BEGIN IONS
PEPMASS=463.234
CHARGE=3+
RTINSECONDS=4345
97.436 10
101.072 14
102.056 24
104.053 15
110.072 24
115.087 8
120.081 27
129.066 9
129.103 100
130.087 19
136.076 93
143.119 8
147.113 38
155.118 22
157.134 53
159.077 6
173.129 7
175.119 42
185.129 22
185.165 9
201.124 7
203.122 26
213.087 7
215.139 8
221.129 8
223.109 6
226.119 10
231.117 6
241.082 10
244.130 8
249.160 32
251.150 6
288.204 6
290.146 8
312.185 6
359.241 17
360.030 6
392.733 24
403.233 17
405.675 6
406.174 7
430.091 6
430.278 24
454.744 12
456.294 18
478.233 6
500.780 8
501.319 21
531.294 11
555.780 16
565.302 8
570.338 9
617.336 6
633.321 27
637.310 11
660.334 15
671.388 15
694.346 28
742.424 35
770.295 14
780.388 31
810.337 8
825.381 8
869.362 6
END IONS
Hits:
1. EEEDREVAAAIR, probability 99%
Formula: C56H94N18O23 | Theoretical neutral mass: 1386.6739 Da
Annotated peaks: 102.056 (a1+), 175.119 (y1+), 241.082 (b2-H2O+), 288.204 (y2+), 359.241 (y3+), 430.278 (y4+), 500.780 (y9++), 501.319 (y5+), 565.302 (y10++), 694.346 (parent++), 770.295 (b6-H2O+), 869.362 (b7-H2O+)
Likely also present: ALATNPALR, charge 2, m/z 463.78; its peaks: 185.129 (b2+), 456.294 (y4+), 570.338 (y5+), 671.388 (y6+), 742.424 (y7+)

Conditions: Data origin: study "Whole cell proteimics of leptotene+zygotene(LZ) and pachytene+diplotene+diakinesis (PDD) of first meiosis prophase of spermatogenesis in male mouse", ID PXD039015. In terms of species, the sample is from Mus musculus. Digestion: trypsin. For these measurements the instrument was Q Exactive Plus and fragmentation was done by HCD.